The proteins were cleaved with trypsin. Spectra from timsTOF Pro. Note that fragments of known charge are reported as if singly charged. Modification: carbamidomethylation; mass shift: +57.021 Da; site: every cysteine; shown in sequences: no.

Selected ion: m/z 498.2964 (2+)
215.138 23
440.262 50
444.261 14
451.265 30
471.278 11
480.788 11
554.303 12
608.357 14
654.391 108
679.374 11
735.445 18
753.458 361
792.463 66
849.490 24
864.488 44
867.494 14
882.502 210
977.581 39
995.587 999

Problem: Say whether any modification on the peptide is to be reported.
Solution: Yes. On the peptide: hydroxyisobutyrylation on K4.

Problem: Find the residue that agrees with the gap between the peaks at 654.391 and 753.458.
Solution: The peaks are 99.067 apart, matching valine (V) with residue mass 99.068.

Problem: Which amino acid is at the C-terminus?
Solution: Lysine, symbol K.

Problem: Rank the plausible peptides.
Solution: {"IEVK[+86.0368]HVGK": "good"}

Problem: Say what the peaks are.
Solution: y4+ = 440.262, y5+ = 654.391, y6+ = 753.458, y7+ = 882.502, b6+ = 792.463, b7+ = 849.490, y7-H2O+ = 864.488, a2+ = 215.138, precursor+ = 995.587, internal VK[+86.0368]H = 451.265

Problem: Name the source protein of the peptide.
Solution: Large ribosomal subunit protein mL39 (Mrpl39, Q9JKF7), residues 62 to 69.